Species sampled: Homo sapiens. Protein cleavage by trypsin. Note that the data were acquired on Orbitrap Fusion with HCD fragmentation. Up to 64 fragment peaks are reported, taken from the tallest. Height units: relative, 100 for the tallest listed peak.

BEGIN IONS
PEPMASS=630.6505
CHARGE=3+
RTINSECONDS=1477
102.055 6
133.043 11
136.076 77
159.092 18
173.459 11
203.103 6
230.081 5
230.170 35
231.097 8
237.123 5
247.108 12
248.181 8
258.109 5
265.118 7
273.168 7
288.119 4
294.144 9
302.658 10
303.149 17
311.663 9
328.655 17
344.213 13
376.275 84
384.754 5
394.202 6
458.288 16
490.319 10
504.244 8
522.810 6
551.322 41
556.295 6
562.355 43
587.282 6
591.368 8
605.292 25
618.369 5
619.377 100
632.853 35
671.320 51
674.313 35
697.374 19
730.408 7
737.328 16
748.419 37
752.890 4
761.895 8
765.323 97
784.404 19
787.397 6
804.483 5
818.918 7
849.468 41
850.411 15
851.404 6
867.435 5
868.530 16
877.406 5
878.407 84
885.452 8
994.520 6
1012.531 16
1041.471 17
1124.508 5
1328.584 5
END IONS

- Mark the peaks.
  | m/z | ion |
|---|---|
| 376.275 | y1 |
| 562.355 | y2 |
| 619.377 | y3 |
| 748.419 | y4 |
| 849.468 | y5 |
| 1012.531 | y6 |
| 504.244 | b2 |
| 605.292 | b3 |
| 765.323 | b4 |
| 878.407 | b5 |
| 1041.471 | b6 |
| 1328.584 | b9 |
| 273.168 | y2-NH3²⁺ |
| 730.408 | y4-H2O |
| 994.520 | y6-H2O |
| 587.282 | b3-H2O |
| 1124.508 | b7-H2O |
| 737.328 | a4 |
| 850.411 | a5 |
| 203.103 | internal TE-CO |
| 231.097 | internal TE |
| 237.123 | internal YT-CO |
| 247.108 | internal YT-H2O |
| 265.118 | internal YT |
| 288.119 | internal TEG |
| 102.055 | imm(E) |
| 133.043 | imm(C(cam)) |
| 136.076 | imm(Y) |
| 159.092 | imm(W) |
| 230.170 | cleaved tag |

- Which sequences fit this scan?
  1. [+229.1629]-C[+57.0215]NTC[+57.0215]IYTEGWK[+229.1629] | confident

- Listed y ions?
  y1, y2, y3, y4, y5 and y6.

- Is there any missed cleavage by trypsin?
  None present.

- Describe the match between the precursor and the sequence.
  Calculated m/z 630.6479 implies an error of +4.2 ppm.

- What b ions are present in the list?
  b2, b3, b4, b5, b6 and b9.